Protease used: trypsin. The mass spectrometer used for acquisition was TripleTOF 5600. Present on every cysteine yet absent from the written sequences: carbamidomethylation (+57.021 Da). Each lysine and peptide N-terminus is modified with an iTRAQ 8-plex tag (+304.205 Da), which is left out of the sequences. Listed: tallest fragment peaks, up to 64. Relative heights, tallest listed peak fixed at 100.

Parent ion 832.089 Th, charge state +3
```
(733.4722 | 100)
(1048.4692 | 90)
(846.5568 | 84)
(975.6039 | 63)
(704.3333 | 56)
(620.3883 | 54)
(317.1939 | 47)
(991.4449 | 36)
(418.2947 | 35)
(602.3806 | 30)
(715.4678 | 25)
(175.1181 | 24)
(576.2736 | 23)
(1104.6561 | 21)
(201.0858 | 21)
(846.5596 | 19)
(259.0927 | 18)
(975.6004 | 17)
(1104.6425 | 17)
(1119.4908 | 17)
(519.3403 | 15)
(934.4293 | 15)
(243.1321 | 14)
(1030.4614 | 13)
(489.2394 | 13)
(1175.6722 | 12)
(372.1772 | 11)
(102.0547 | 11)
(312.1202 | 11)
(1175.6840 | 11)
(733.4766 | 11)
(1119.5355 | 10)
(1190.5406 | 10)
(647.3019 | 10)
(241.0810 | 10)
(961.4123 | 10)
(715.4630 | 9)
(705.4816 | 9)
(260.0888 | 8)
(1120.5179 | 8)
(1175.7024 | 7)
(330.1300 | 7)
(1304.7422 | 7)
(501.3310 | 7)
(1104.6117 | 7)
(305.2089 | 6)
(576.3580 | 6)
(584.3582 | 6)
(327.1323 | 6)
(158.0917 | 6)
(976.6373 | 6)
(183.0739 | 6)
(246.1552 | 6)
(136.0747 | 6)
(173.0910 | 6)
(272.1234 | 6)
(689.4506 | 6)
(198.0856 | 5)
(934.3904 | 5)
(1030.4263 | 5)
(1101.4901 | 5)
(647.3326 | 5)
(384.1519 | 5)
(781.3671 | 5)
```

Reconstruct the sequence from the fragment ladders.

Neutral precursor mass: 2493.245 Da, from m/z 832.089 at charge 3+.

The y ions, taken from the C-terminus, build up from water plus a proton (19.018):
y1 175.1181: +156.1003 = R
y2 246.1552: +71.0371 = A
y3 317.1939: +71.0387 = A
y5 489.2394: +172.0455 = a gap consistent with D + G
y6 576.2736: +87.0342 = S
y7 647.3019: +71.0283 = A
y8 704.3333: +57.0314 = G
y10 934.4293: +230.0960 = a gap consistent with E + T, or M + V
y11 991.4449: +57.0156 = G
y12 1048.4692: +57.0243 = G
y13 1119.4908: +71.0216 = A
y14 1190.5406: +71.0498 = A
From the last y ion to the intact peptide (MH+): 1303.71 = an unresolved gap

From the N-terminus, the b series, with one proton (1.007) as its origin:
b1 418.2947: +417.2874 = L/I with the terminal +304.21
b2 519.3403: +101.0456 = T
b3 620.3883: +101.0480 = T
b4 733.4766: +113.0883 = L/I
b5 846.5596: +113.0830 = L/I
b6 975.6039: +129.0443 = E
b7 1104.6425: +129.0386 = E
b8 1175.6840: +71.0415 = A
b9 1304.7422: +129.0582 = E

From these steps alone: LTTLLEEAEAAGG<230.0960>GAS<172.0455>AAR. L is written for L/I.

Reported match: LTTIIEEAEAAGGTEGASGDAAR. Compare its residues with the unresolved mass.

230.0960: TE, 230.090 by calculation
172.0455: GD, 172.048 by calculation
Peptide mass: 2493.250 Da (calculated).

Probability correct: 99%
Identified fragments:
102.0547 Imm-E
158.0917 y1-NH3+
173.0910 int EA-CO
175.1181 y1+
201.0858 int EA
241.0810 int EE-H2O
243.1321 int IE
246.1552 y2+
259.0927 int EE
260.0888 int SGD
272.1234 int AEA
312.1202 int EEA-H2O
317.1939 y3+
330.1300 int EEA
372.1772 int IEE
418.2947 b1+
489.2394 y5+
501.3310 b2-H2O+
519.3403 b2+
576.2736 y6+
602.3806 b3-H2O+
620.3883 b3+
647.3019 y7+
704.3333 y8+
705.4816 a4+
715.4678 b4-H2O+
733.4766 b4+
846.5596 b5+
934.4293 y10+
975.6039 b6+
991.4449 y11+
1030.4614 y12-H2O+
1048.4692 y12+
1101.4901 y13-H2O+
1104.6425 b7+
1119.4908 y13+
1175.6840 b8+
1190.5406 y14+
1304.7422 b9+